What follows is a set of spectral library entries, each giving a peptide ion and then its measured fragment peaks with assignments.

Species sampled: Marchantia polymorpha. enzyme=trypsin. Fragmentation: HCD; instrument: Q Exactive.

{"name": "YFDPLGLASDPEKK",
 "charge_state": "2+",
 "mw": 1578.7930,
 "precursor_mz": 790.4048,
 "Mz": [120.081, 129.103, 136.076, 147.113, 165.103, 183.150, 185.130, 202.083, 211.145, 213.087, 227.104, 268.167, 275.209, 276.135, 283.145, 284.197, 311.140, 313.157, 349.152, 353.256, 355.199, 381.250, 390.179, 426.166, 459.201, 477.208, 501.305, 577.827, 579.258, 635.343, 636.330, 654.350, 703.364, 774.402, 806.410, 887.493, 944.506, 1057.595, 1154.646, 1269.673],
 "i": [0.639, 0.260, 1.000, 0.140, 0.094, 0.204, 0.080, 0.087, 0.131, 0.106, 0.084, 0.137, 0.202, 0.344, 0.745, 0.131, 0.224, 0.084, 0.117, 0.087, 0.152, 0.115, 0.084, 0.421, 0.089, 0.085, 0.751, 0.582, 0.084, 0.190, 0.087, 0.131, 0.162, 0.325, 0.105, 0.132, 0.506, 0.130, 0.519, 0.156],
 "label": ["immonium F", "y1-H2O", "immonium Y", "y1", "", "int PL-CO", "int LA", "", "int PL", "int DP", "int PE", "int PLG", "y2", "", "a2", "int LGL", "b2", "", "", "", "int PEK", "int PLGL", "", "b3", "", "", "y4", "y11++", "", "y12++", "", "", "y6", "y7", "b7", "y8", "y9", "y10", "y11", "y12"]}
Estimated confidence: 0.99

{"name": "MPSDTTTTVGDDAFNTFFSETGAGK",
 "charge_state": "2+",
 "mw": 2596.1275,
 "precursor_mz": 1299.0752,
 "Mz": [104.053, 120.081, 129.102, 204.135, 275.171, 288.157, 300.119, 316.134, 332.193, 383.156, 401.167, 431.160, 433.241, 484.207, 502.207, 532.207, 562.290, 567.242, 585.251, 615.245, 633.255, 649.316, 668.286, 686.304, 716.291, 777.939, 785.365, 796.383, 799.323, 817.335, 898.392, 916.409, 934.410, 943.454, 1044.504, 1158.557, 1159.535, 1306.592, 1663.724, 1665.689],
 "i": [0.329, 0.226, 0.314, 0.523, 0.251, 0.234, 0.779, 0.233, 0.674, 0.455, 0.565, 0.485, 0.892, 0.370, 0.239, 0.400, 0.290, 0.257, 0.304, 0.254, 0.231, 1.000, 0.239, 0.255, 0.235, 0.241, 0.308, 0.806, 0.281, 0.400, 0.226, 0.389, 0.219, 0.381, 0.283, 0.284, 0.226, 0.230, 0.710, 0.221],
 "label": ["immonium M", "immonium F", "y1-H2O", "y2", "y3", "", "int PSD", "b3", "y4", "", "int PSDT", "b4", "y5", "", "", "b5", "y6", "", "", "b6-H2O", "b6", "y7", "", "", "b7-H2O", "", "", "y8", "", "b8-H2O", "", "b9-H2O", "b9", "y9", "y10", "y11", "", "", "y16", ""]}
Estimated confidence: 0.99

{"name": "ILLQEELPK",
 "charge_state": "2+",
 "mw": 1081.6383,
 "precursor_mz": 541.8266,
 "Mz": [102.055, 110.072, 120.081, 127.112, 129.103, 130.087, 136.076, 147.113, 173.128, 175.120, 196.976, 199.181, 201.124, 201.149, 223.156, 227.176, 235.109, 242.151, 244.166, 251.150, 263.102, 279.171, 295.084, 323.082, 325.150, 338.183, 360.086, 390.146, 420.708, 421.193, 426.715, 432.694, 500.237, 505.230, 615.334, 726.368, 743.393, 801.387, 856.481, 969.569],
 "i": [0.097, 0.096, 0.474, 0.088, 0.348, 0.078, 0.371, 0.105, 0.139, 0.169, 0.080, 1.000, 0.106, 0.359, 0.133, 0.548, 0.086, 0.078, 0.358, 0.115, 0.158, 0.117, 0.181, 0.076, 0.142, 0.094, 0.145, 0.100, 0.086, 0.117, 0.102, 0.095, 0.126, 0.094, 0.084, 0.077, 0.167, 0.139, 0.350, 0.104],
 "label": ["immonium E", "", "", "", "y1-H2O", "y1-NH3", "", "y1", "", "", "", "a2", "", "", "", "b2", "", "", "y2", "", "", "", "", "", "", "", "", "", "", "", "", "", "int LQEE", "", "y5", "y6-NH3", "y6", "", "y7", "y8"]}
Estimated confidence: 0.99